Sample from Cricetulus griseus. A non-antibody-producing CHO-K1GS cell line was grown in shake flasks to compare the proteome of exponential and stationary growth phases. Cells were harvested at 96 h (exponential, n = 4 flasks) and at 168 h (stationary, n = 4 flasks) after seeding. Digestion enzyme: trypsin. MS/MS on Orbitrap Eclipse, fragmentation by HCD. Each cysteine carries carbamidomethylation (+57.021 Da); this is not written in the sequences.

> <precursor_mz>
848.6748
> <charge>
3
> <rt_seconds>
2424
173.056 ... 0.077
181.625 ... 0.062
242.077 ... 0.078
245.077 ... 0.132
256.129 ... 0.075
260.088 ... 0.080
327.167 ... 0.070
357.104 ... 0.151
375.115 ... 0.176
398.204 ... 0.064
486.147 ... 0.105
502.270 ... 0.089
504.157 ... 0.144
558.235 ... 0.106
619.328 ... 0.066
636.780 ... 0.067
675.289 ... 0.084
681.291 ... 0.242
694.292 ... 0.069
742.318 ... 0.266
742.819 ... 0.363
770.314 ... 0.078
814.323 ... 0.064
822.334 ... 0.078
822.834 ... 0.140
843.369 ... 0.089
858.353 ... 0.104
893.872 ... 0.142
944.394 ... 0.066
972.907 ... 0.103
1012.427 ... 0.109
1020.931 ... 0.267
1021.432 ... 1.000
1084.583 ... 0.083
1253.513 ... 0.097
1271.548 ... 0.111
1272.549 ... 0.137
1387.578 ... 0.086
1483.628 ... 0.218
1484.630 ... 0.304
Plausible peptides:
1. DGSDEPGTAACPN[Deamidated]GSFHCTNTGYK 85%
2. other 15%
Error: +2.4 ppm | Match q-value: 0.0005 | Precursor neutral mass: 2543.003 Da
Fragment annotation:
ion	m/z
y7	843.369
y11	1271.548
y13 +PN[Deamidated]	1483.628
y13(2+)	742.318
y14(2+) +C	822.334
y19(2+)	1020.931
b2 +DG	173.056
b3 +S	260.088
b4 +D	375.115
b5 +E	504.157
y19-NH3(2+)	1012.427
b3-H2O	242.077
b4-H2O	357.104
b5-H2O	486.147
internal PGT	256.129
internal PGTA	327.167
internal PGTAA	398.204
internal PGTAAC	558.235
y13(2+) iso1	742.819
y14(2+) iso1	822.834
y11 iso1	1272.549
y13 iso1	1484.630